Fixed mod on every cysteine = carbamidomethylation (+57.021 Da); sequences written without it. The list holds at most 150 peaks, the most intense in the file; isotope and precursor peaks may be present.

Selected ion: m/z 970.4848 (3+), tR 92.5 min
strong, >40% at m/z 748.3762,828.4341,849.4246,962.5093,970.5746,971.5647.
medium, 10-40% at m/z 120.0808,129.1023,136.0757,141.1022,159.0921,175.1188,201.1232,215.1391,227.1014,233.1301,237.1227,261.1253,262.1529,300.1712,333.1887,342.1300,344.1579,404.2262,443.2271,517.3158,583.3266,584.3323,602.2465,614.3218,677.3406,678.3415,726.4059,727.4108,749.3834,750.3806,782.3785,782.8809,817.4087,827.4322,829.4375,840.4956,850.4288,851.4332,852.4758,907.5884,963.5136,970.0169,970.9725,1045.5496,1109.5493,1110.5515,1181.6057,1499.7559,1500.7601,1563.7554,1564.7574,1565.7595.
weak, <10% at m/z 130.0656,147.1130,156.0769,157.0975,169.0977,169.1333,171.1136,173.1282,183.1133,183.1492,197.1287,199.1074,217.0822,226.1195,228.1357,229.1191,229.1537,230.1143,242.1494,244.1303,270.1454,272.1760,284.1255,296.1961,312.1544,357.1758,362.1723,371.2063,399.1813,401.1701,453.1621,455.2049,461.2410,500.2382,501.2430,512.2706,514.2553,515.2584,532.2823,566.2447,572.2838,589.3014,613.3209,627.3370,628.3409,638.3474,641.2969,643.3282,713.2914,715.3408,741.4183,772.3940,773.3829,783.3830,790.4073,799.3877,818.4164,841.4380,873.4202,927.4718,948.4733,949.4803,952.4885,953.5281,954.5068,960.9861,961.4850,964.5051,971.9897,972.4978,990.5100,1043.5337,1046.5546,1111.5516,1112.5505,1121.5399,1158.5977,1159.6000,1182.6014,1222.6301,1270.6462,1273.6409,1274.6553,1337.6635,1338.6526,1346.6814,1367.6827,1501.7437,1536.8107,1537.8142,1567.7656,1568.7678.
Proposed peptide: LSLSEPYTVAGVEPEDLM[+15.9949]LTACLAASR [almost certain]
Molecular formula: C125H205N31O44S2; Monoisotopic mass: 2908.4198 Da; Error: +4.4 ppm; Matched intensity: 41%; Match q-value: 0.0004
Marked peaks:
- y8+, 849.4246
- y9+, 962.5093
- y7+, 748.3762
- int. PED, 342.1300
- y6+, 677.3406
- y14++, 782.3785
- y8+ iso1, 850.4288
- y9+ iso1, 963.5136
- y3+, 333.1887
- y10+, 1109.5493
- y14+, 1563.7554
- y14++ iso1, 782.8809
- imm(Y), 136.0757
- y1+, 175.1188
- y2+, 262.1529
- y4+, 404.2262
- y10-CH4SO+, 1045.5496
- y14+ iso1, 1564.7574
- b2+, 201.1232
- y14-CH4SO+, 1499.7559
- y7+ iso1, 749.3834
- y10+ iso1, 1110.5515
- y6+ iso1, 678.3415
- y14-CH4SO++, 750.3806
- y5+, 517.3158
- int. PEDLM[+15.9949], 602.2465
- y14-CH4SO+ iso1, 1500.7601
- y14+ iso2, 1565.7595
- y8+ iso2, 851.4332
- int. PYT, 362.1723
- y12+, 1337.6635
- int. AAS, 230.1143
- y10-CH4SO+ iso1, 1046.5546
- b3-H2O+, 296.1961
- int. PYTV, 461.2410
- int. VAG, 228.1357
- int. AGVE, 357.1758
- b7+, 790.4073
- a2+, 173.1282
- y14++ iso2, 783.3830
- int. PYTVAG, 589.3014
- y10+ iso2, 1111.5516
- b9+, 990.5100
- y11+, 1222.6301
- y14-H2O++, 773.3829
- b13+, 1346.6814
- b6+, 627.3370
- b2-H2O+, 183.1133
- b5-H2O+, 512.2706
- b10-H2O+, 1043.5337
- b7-H2O+, 772.3940
- y10+ iso3, 1112.5505

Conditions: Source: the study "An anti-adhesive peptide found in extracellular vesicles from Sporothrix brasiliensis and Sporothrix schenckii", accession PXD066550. Biological source: Sporothrix sp. Protein cleavage by trypsin. The measurements used Orbitrap Exploris 480 as the mass spectrometer and HCD for fragmentation.